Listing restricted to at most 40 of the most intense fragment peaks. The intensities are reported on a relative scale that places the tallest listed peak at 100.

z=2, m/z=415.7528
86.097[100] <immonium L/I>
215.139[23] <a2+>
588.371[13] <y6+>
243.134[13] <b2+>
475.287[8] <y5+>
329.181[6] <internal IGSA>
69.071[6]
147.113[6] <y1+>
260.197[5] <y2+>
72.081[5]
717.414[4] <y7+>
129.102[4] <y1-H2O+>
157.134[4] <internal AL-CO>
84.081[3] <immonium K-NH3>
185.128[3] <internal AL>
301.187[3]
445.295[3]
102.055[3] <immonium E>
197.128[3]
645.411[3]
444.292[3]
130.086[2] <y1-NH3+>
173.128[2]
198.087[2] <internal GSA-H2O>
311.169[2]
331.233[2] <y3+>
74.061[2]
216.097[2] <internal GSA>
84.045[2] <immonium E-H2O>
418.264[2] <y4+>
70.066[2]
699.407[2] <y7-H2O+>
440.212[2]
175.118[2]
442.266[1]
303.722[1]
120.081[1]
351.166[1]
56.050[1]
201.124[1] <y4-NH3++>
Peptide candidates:
1. IEIGSALK - 0.99
Molecular formula: C37H67N9O12
Monoisotopic mass: 829.4909 Da
Precursor error: +0.2 ppm
Matched intensity: 83%
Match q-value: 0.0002
Source protein: Cell shape-determining protein MreB (mreB, A0A3F3H0Y8)
Protein positions: 207-214
Organism: Fructobacillus tropaeoli
Measured neutral mass: 829.491 Da
Order not fixed by the main ion series: none

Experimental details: Sampled organism(s): Fructobacillus tropaeoli. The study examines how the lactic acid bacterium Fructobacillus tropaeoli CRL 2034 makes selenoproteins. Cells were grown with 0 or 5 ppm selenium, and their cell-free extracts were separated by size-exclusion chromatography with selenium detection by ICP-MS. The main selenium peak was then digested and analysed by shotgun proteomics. Digested with trypsin. MS instrument: Q Exactive HF | fragmentation: HCD.